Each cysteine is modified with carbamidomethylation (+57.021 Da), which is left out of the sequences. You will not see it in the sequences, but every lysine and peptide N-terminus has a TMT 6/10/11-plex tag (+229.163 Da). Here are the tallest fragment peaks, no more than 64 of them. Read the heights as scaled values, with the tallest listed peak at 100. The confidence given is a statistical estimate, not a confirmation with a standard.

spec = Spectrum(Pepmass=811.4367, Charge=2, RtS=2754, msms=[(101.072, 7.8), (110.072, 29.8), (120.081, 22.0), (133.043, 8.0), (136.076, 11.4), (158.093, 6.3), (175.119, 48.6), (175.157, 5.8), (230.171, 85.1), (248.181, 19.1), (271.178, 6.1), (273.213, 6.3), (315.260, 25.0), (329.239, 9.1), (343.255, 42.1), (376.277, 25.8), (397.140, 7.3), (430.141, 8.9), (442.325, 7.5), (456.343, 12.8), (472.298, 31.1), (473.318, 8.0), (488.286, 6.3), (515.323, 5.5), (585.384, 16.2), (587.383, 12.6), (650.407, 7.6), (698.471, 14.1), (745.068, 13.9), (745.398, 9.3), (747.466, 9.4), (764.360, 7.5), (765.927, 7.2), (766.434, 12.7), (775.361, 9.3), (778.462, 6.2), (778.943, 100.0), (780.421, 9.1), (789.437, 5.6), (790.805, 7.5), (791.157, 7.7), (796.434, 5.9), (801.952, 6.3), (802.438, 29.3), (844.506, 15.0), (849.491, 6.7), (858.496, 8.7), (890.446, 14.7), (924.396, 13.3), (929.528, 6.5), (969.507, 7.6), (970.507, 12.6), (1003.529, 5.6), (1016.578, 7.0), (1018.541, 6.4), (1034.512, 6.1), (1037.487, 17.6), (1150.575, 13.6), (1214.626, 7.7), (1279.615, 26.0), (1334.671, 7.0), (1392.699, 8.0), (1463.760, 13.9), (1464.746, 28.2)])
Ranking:
1. IEILCASCSALR (prob. 99%)
PTMs: only the fixed ones
Elemental formula: C65[13C]4H121N18[15N]O21S2
Calculated mass: 1620.8530 Da
Mass error: +3.6 ppm
Intensity explained: 42%
Bonds covered: 9 of 11
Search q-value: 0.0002
Neutral mass: 1620.859 Da
Residues the ladder does not order: C8-A10
Peaks accounted for:
* 230.171 = intact tag
* 175.119 = y_1
* 343.255 = b_1
* 472.298 = b_2
* 802.438 = p-H2O^2+
* 1279.615 = y_11
* 315.260 = a_1
* 1037.487 = y_9
* 585.384 = b_3
* 698.471 = b_4
* 1150.575 = y_10
* 924.396 = y_8
* 858.496 = b_5
* 133.043 = C(cam) immonium
* 1334.671 = b_10
* 1016.578 = b_7
* 929.528 = b_6
* 158.093 = y_1-NH3
* 271.178 = y_2-NH3

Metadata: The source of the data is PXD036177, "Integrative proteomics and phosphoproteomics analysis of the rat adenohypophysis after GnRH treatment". Taxon: Rattus norvegicus. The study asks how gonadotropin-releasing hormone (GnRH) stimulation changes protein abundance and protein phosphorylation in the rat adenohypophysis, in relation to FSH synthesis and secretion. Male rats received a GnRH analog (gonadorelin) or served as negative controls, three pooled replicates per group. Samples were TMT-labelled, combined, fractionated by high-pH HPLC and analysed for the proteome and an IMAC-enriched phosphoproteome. Sample details: material: adenohypophysis; multiplexed conditions: negative control and GnRH (gonadorelin) treated. Protein cleavage by trypsin. Instrument: Q Exactive HF (fragmentation by HCD).